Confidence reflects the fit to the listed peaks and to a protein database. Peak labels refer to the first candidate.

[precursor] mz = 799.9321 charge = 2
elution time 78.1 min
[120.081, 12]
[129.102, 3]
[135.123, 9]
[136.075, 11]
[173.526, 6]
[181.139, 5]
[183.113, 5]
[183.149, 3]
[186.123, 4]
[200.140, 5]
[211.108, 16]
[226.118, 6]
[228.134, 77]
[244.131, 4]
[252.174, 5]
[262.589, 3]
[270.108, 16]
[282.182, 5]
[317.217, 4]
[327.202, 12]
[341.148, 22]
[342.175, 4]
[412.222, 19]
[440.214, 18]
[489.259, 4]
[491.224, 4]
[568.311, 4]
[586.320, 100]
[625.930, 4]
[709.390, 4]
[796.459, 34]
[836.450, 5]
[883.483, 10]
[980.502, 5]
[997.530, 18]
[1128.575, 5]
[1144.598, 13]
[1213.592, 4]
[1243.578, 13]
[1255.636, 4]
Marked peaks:
317.217  y3
489.259  y5
586.320  y6
796.459  y8
883.483  y9
997.530  y10
1144.598  y11
228.134  b2
327.202  b3
129.102  y1-H2O
568.311  y6-H2O
980.502  y10-NH3
1255.636  y12-NH3
211.108  b2-NH3
200.140  a2
270.108  internal PGD
342.175  internal NVQ
412.222  internal NSPL
440.214  internal PGDAV
120.081  imm F
Call: LNVQFNSPLPGDAVK, 99%
PTMs: none
Molecular formula: C72H115N19O22
Calculated monoisotopic mass: 1597.8464 Da
Precursor error: +2.0 ppm
Explained intensity: 75%
Protein match: Filamin-B (FLNB, O75369)
Position in protein: 880-894
Species: Homo sapiens
Observed mass: 1597.850 Da
Order not fixed by the main ion series: L1-N2, P8-L9, G11-D12, A13-K15

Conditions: The sample derives from Homo sapiens. Recorded for this sample: strain: HCA2-hTert; material: primary fibroblasts; genotype: wild type; treatment: heavy SILAC labeling (13C6 Arg, 13C6 Lys); time: 6 days of labeling; medium: SILAC MEM with 15% dialyzed FBS; setting: confluent quiescent culture. The fragmentation method was HCD.